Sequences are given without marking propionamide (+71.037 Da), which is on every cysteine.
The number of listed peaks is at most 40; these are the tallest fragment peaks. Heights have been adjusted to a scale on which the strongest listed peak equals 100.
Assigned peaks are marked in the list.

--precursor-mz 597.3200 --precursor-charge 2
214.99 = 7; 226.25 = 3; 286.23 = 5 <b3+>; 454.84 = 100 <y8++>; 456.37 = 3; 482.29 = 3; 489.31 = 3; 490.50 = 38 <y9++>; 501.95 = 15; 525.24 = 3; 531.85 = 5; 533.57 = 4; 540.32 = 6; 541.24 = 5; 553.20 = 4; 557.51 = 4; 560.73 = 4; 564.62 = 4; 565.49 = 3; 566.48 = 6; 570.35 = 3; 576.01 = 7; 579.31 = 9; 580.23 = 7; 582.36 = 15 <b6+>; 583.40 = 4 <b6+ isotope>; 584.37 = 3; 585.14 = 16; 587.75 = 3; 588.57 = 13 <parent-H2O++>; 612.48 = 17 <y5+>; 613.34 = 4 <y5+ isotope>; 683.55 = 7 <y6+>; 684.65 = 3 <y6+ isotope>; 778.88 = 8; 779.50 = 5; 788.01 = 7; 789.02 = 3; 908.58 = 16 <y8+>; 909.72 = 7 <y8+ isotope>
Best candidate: DVAPQAPVHFL
Certainty: 99%
Mods: none
Formula: C56H84N14O15
Precursor mass error: +1.2 ppm
Backbone bonds with an ion: 4 of 10
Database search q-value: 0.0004
Measured neutral mass: 1192.625 Da
Termini: one end was not made by the enzyme
Order not fixed by the main ion series: D1-V2, P4-Q5, P7-L11

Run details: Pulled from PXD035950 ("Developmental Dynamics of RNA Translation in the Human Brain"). Sample origin: Homo sapiens. Experimental condition: material: neurons. Proteins were proteolysed with trypsin. MS instrument: LTQ Orbitrap Velos | fragmentation: CID. The fragment scans are low resolution (about ±0.5 m/z).